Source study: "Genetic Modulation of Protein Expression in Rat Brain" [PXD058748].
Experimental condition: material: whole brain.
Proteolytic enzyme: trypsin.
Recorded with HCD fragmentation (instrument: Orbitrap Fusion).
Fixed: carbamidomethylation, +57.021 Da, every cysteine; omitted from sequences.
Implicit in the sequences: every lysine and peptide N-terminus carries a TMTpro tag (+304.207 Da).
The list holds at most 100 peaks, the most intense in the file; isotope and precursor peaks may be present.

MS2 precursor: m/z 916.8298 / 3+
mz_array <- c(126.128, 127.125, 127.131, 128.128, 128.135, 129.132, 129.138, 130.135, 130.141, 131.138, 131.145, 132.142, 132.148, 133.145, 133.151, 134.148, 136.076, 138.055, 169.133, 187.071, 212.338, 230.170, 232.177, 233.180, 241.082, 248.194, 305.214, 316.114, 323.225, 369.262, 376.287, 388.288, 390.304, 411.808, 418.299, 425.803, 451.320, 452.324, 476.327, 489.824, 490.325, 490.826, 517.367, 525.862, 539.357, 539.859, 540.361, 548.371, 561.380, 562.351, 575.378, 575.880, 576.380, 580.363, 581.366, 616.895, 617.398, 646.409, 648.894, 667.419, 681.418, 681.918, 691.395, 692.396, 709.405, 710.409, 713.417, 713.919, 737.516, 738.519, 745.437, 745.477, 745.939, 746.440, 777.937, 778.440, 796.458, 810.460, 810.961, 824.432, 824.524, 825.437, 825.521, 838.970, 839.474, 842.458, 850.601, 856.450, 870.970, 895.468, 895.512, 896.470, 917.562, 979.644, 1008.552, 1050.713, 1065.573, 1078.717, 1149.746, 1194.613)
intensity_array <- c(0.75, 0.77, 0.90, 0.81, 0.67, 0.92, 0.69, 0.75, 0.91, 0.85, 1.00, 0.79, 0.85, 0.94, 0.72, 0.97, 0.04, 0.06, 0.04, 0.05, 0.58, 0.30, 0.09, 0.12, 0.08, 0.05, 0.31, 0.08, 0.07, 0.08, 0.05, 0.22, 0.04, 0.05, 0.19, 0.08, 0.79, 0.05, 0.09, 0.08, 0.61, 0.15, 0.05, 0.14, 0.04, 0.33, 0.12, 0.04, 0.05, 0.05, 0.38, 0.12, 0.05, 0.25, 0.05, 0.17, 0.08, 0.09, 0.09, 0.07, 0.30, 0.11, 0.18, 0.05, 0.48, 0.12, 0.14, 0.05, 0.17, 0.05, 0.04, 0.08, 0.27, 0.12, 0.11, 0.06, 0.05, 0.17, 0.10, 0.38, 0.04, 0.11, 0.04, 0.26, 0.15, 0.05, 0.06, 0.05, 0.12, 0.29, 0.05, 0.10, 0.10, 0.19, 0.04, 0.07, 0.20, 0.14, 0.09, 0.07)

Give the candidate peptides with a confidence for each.
1) KLEVAM[+15.9949]EEEGLADEEK (0.99)

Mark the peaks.
126.128: reporter ion; 127.125: reporter ion; 127.131: reporter ion; 128.128: reporter ion; 128.135: reporter ion; 129.132: reporter ion; 129.138: reporter ion; 130.135: reporter ion; 130.141: reporter ion; 131.138: reporter ion; 131.145: reporter ion; 132.142: reporter ion; 132.148: reporter ion; 133.145: reporter ion; 133.151: reporter ion; 134.148: reporter ion; 187.071: internal EG; 305.214: cleaved tag; 316.114: internal EEG; 369.262: b1++; 425.803: b2++; 451.320: y1; 452.324: y1 isotope; 490.325: b3++; 490.826: b3++ isotope; 539.859: b4++; 540.361: b4++ isotope; 562.351: y2-H2O; 575.378: b5++; 575.880: b5++ isotope; 576.380: b5++ 2nd isotope; 580.363: y2; 581.366: y2 isotope; 648.894: b6++; 691.395: y3-H2O; 692.396: y3-H2O isotope; 709.405: y3; 710.409: y3 isotope; 713.417: b7++; 713.919: b7++ isotope; 737.516: b1; 738.519: b1 isotope; 777.937: b8++; 778.440: b8++ isotope; 824.432: y4; 825.437: y4 isotope; 842.458: b9++; 850.601: b2; 870.970: b10++; 895.468: y5; 896.470: y5 isotope; 979.644: b3; 1008.552: y6; 1050.713: a4; 1065.573: y7; 1078.717: b4; 1149.746: b5; 1194.613: y8

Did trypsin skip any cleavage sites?
The missed-cleavage count is 1, with no cut after K1.